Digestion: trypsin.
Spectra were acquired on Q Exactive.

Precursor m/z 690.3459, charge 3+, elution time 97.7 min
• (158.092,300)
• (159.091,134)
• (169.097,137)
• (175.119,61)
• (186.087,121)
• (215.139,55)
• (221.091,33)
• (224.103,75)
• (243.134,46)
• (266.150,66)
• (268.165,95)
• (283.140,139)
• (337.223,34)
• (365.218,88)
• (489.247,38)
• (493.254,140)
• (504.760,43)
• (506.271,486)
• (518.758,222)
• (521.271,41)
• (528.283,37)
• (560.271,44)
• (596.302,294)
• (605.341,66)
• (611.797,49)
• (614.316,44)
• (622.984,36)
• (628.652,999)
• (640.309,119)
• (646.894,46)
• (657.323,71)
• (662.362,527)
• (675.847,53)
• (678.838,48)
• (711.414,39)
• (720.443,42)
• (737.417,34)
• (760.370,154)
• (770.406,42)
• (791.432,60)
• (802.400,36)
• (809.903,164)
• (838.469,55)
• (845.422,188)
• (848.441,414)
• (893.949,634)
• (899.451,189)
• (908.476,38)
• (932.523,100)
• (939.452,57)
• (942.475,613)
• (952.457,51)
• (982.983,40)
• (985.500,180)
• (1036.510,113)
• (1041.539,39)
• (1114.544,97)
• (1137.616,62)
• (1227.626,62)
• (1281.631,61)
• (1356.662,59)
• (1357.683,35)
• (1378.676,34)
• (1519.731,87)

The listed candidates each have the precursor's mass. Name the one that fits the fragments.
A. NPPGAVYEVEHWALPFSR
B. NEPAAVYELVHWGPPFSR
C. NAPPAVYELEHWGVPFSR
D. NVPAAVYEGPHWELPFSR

Candidate C: NAPPAVYELEHWGVPFSR. Matched ions (b and y): 2 for A, 2 for B, 20 for C and 2 for D.

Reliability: 99%
What each peak is: 628.652 (y16+++); 893.949 (y15++); 942.475 (y16++); 662.362 (y6); 506.271 (y4); 848.441 (y7); 158.092 (a2); 596.302 (y15+++); 845.422 (y14++); 985.500 (y8); 809.903 (y13++); 760.370 (y12++); 493.254 (y8++); 283.140 (b3); 169.097 (int(AP)); 159.091 (immonium W); 186.087 (b2); 1114.544 (y9); 268.165 (int(PAV)); 365.218 (int(PPAV)); 1519.731 (y12); 657.323 (int(PPAVYE)); 605.341 (y5); 266.150 (int(APP)); 1227.626 (y10); 175.119 (y1); 1356.662 (y11); 939.452 (b17-NH3++); 215.139 (int(EL-CO)); 678.838 (y11++); 243.134 (int(EL)); 614.316 (y10++); 560.271 (int(PAVYE)); 489.247 (y4-NH3); 528.283 (int(PPAVY))